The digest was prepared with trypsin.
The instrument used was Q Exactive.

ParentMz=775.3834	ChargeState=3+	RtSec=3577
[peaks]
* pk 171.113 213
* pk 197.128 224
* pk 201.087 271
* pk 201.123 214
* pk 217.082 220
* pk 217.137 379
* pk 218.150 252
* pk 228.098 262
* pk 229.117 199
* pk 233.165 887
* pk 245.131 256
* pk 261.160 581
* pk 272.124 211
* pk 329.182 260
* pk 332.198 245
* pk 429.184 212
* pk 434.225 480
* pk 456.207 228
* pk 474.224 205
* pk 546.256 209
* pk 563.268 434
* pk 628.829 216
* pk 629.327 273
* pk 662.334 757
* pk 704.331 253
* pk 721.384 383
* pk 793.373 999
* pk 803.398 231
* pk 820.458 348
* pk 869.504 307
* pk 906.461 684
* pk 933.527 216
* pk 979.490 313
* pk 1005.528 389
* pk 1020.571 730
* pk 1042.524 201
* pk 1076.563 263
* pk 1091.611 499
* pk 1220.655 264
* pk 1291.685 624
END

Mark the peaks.
y2 +AK (218.150), y4 +SE (434.225), y5 +E (563.268), y6 +V (662.334), y7 +M (793.373), y8 +L (906.461), y9 +V (1005.528), y10 +A (1076.563), b5 (474.224), b7 +MV (704.331), b8 +V (803.398), y2-NH3 (201.123), y3-H2O (329.182), b3-H2O (228.098), b5-H2O (456.207), VA internal (171.113), EA internal (201.087), SE internal (217.082), LM-CO internal (217.137), LD internal (229.117), LM internal (245.131)

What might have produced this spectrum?
ASSLDMVVAGTSEAVLMVESEAK, confident

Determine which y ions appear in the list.
y2, y4, y5, y6, y7, y8, y9 and y10.